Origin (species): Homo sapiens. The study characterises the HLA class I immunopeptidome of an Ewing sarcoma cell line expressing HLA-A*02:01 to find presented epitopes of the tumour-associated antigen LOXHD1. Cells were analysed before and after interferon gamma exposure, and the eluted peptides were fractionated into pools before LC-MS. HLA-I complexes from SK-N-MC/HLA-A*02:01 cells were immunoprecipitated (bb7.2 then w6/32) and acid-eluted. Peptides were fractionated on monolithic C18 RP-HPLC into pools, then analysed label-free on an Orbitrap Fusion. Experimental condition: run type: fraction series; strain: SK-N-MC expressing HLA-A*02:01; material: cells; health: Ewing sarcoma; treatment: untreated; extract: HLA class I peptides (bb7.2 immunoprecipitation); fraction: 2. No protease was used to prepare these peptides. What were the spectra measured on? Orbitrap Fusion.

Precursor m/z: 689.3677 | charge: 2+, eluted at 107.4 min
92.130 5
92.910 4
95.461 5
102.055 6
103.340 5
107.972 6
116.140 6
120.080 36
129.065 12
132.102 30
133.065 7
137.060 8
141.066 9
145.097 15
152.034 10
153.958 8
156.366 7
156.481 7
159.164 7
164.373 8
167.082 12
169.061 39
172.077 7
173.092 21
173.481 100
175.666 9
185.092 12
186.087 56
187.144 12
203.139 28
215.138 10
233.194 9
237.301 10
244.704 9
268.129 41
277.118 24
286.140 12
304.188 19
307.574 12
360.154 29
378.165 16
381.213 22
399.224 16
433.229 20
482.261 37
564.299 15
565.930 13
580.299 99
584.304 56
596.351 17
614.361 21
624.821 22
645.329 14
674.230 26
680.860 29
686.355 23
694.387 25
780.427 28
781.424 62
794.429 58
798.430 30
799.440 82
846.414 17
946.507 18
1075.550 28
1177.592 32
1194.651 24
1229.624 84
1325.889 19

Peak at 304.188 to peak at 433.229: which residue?
The spacing comes out at 129.041. That corresponds to glutamate (E), residue mass 129.043.

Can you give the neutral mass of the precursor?
1376.721 Da, where the mass equals 2 times (m/z − 1.00728).

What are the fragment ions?
102.055,E immonium
120.080,F immonium
132.102,y1
145.097,internal-TA-28
167.082,internal-PS-18
169.061,b2-17
173.092,internal-TA
185.092,internal-PS
186.087,b2
187.144,internal-TL-28
203.139,y2
215.138,internal-TL
268.129,internal-PST-18
277.118,internal-FE
286.140,internal-PST
304.188,y3
360.154,internal-FET-18
378.165,internal-FET
399.224,internal-PSTL
433.229,y4
580.299,y5
584.304,b6
680.860,prec-17^2
780.427,b8-18
794.429,y7
798.430,b8

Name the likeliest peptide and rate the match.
{"GQPSTLTIFETAL": 0.99}

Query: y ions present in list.
y1, y2, y3, y4, y5 and y7.